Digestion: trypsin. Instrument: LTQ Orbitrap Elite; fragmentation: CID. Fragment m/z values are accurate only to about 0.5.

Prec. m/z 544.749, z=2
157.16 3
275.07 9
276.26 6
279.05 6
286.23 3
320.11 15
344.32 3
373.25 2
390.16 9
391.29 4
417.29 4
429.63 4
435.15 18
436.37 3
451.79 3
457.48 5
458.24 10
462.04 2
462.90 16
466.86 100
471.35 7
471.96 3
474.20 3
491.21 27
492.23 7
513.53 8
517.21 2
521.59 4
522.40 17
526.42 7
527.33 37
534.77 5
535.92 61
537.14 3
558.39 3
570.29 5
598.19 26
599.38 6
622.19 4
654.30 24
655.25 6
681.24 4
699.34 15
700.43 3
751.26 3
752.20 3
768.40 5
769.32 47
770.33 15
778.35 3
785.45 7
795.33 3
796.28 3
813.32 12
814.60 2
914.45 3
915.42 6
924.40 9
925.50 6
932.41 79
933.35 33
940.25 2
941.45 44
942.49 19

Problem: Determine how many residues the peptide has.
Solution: 9 residues.

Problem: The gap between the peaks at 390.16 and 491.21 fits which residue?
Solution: The residue matching the gap of 101.05 is threonine (T), residue mass 101.05.

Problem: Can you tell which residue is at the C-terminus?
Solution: E, that is, glutamate.

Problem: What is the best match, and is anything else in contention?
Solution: GVYDYTNKE - 0.99

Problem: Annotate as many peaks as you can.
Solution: y7^2 at 466.86, y7 at 932.41, parent-18^2 at 535.92, y6 at 769.32, b8 at 941.45, y7 13C at 933.35, y4 at 491.21, b5 at 598.19, y5 at 654.30, b8 13C at 942.49, b4 at 435.15, b3 at 320.11, y6 13C at 770.33, b6 at 699.34, b7 at 813.32, b8-17 at 924.40, y3 at 390.16, y4 13C at 492.23, y5 13C at 655.25, b5 13C at 599.38, b8-17 13C at 925.50, y7-17 at 915.42, b6-18 at 681.24, y6-18 at 751.26, b7-17 at 796.28, y7-18 at 914.45, b2 at 157.16, b7-18 at 795.33, b6 13C at 700.43, y4-17 at 474.20, y3-17 at 373.25

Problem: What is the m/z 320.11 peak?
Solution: Ion: b3. m/z: 320.11. Corresponds to the first 3 residues (GVY), charge 1+.

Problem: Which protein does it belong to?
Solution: 3-hydroxybutyryl-CoA dehydrogenase (HNR31_001948, A0A7V9Z755), residues 277 to 285.

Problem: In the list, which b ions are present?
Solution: b2, b3, b4, b5, b6, b7 and b8.